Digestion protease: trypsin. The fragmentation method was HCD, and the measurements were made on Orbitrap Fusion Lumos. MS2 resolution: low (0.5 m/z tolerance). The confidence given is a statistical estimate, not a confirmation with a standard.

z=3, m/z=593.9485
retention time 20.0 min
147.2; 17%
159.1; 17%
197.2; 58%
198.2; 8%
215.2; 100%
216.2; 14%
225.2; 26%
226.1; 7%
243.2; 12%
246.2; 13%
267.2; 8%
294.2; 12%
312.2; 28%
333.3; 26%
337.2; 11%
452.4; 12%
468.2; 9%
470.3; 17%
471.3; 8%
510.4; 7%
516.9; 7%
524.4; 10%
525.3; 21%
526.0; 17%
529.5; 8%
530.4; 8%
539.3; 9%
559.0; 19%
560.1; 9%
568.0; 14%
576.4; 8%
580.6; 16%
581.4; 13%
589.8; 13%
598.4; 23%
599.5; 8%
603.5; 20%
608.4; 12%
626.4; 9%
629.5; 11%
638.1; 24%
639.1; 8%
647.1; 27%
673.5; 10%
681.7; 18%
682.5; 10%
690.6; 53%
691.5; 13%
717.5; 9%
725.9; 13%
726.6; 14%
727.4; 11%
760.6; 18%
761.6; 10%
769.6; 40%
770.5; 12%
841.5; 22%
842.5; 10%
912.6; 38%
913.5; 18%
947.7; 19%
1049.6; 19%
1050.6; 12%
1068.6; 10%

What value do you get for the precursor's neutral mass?
With 1.00728 as the proton mass, (m/z − 1.00728) × 3 = 1778.824 Da.

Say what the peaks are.
147.2 = y1+, 246.2 = y2+, 333.3 = y3+, 598.4 = y6+, 727.4 = y7+, 841.5 = y8+, 912.6 = y9+, 1049.6 = y10+, 525.3 = y10++, 589.8 = y11++, 690.6 = y13++, 725.9 = y14++, 769.6 = y15++, 243.2 = b2+, 452.4 = y4-H2O+, 225.2 = b2-H2O+, 312.2 = b3-H2O+, 215.2 = a2+, 647.1 = y12++ or b13-H2O++, 599.5 = y6+ M+1, 842.5 = y8+ M+1, 913.5 = y9+ M+1, 1050.6 = y10+ M+1

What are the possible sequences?
ELSASNEHANEGAHSVK (99%)

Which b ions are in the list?
b2.

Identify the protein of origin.
Uncharacterized protein (Tb09.160.3050, Q38F97), residues 357 to 373.

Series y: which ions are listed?
y1, y2, y3, y6, y7, y8, y9, y10, y11, y13, y14 and y15.